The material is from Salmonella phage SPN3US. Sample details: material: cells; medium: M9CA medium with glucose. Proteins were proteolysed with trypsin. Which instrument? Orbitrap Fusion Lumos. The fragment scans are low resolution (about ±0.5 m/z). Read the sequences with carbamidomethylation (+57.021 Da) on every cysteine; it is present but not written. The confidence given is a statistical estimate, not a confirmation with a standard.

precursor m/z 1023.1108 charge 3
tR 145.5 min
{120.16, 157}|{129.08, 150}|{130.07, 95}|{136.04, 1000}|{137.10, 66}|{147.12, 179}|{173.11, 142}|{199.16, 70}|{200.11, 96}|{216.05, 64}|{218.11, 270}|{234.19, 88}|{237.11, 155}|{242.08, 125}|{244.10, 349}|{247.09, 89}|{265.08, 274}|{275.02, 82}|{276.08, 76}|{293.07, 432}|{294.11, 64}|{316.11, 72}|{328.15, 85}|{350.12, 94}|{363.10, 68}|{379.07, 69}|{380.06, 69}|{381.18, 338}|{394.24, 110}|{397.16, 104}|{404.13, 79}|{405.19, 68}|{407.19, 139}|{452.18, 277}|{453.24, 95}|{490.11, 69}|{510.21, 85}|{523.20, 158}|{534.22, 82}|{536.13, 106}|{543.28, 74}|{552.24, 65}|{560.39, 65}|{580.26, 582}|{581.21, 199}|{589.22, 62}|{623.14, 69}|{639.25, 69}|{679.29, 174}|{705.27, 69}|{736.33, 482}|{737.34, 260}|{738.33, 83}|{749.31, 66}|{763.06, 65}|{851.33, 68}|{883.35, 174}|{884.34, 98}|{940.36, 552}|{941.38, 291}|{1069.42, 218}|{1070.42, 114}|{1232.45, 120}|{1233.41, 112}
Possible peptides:
#1 DGAYESN[Deamidated]GDGFGLSATYEYEGFGVGAAYAK (fair)
Peak assignments: 147.12 (y(1)) | 218.11 (y(2)) | 381.18 (y(3)) | 452.18 (y(4)) | 523.20 (y(5)) | 580.26 (y(6)) | 679.29 (y(7)) | 736.33 (y(8)) | 883.35 (y(9)) | 940.36 (y(10)) | 1069.42 (y(11)) | 1232.45 (y(12)) | 173.11 (b(2)) | 244.10 (b(3)) | 407.19 (b(4)) | 536.13 (b(5)) | 623.14 (b(6)) | 129.08 (y(1)-H2O) | 200.11 (y(2)-H2O) | 363.10 (y(3)-H2O) | 216.05 (a(3)) | 379.07 (a(4)) | 120.16 (imm. F) | 136.04 (imm. Y) | 453.24 (y(4) isotope) | 581.21 (y(6) isotope) | 737.34 (y(8) isotope) | 884.34 (y(9) isotope) | 941.38 (y(10) isotope) | 1070.42 (y(11) isotope) | 1233.41 (y(12) isotope)